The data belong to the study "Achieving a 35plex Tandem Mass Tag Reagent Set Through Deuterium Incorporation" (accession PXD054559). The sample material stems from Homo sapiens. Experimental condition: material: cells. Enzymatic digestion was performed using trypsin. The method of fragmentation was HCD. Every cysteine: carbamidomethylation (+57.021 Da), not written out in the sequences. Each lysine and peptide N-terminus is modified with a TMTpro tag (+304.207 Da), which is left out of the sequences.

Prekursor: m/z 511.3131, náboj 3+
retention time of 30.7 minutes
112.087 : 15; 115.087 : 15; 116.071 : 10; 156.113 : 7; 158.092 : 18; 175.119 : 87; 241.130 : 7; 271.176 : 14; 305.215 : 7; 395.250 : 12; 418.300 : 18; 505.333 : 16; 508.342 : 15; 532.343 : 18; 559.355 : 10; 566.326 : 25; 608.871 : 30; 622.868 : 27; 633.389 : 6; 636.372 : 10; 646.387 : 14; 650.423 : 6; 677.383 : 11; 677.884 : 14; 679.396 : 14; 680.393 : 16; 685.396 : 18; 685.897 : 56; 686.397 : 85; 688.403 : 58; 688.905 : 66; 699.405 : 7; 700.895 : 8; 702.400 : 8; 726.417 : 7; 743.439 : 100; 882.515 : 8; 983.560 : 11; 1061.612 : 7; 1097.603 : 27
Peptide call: LNTRPSTGLLR
Assignment confidence: secure, 99%
Modified residues: only the fixed ones | Formula: C60[13C]7H119N19[15N]2O19 | Matched intensity: 47% | Bond coverage: 9 of 10 | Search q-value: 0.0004 | Species: Homo sapiens | Observed mass: 1530.917 Da | Residues the ladder does not order: T7-G8
Peak annotations:
112.087 : 15 [imm R-NH3]; 115.087 : 15 [n/a]; 116.071 : 10 [n/a]; 156.113 : 7 [n/a]; 158.092 : 18 [y1-NH3+]; 175.119 : 87 [y1+]; 241.130 : 7 [n/a]; 271.176 : 14 [y2-NH3+]; 305.215 : 7 [intact tag]; 395.250 : 12 [b4++]; 418.300 : 18 [b1+]; 505.333 : 16 [n/a]; 508.342 : 15 [n/a]; 532.343 : 18 [b2+]; 559.355 : 10 [y5+]; 566.326 : 25 [b8++]; 608.871 : 30 [n/a]; 622.868 : 27 [b9++]; 633.389 : 6 [b3+]; 636.372 : 10 [n/a]; 646.387 : 14 [y6+]; 650.423 : 6 [n/a]; 677.383 : 11 [n/a]; 677.884 : 14 [n/a]; 679.396 : 14 [n/a]; 680.393 : 16 [n/a]; 685.396 : 18 [n/a]; 685.897 : 56 [n/a]; 686.397 : 85 [n/a]; 688.403 : 58 [n/a]; 688.905 : 66 [n/a]; 699.405 : 7 [n/a]; 700.895 : 8 [n/a]; 702.400 : 8 [n/a]; 726.417 : 7 [y7-NH3+]; 743.439 : 100 [y7+]; 882.515 : 8 [y8-NH3+]; 983.560 : 11 [y9-NH3+]; 1061.612 : 7 [n/a]; 1097.603 : 27 [y10-NH3+]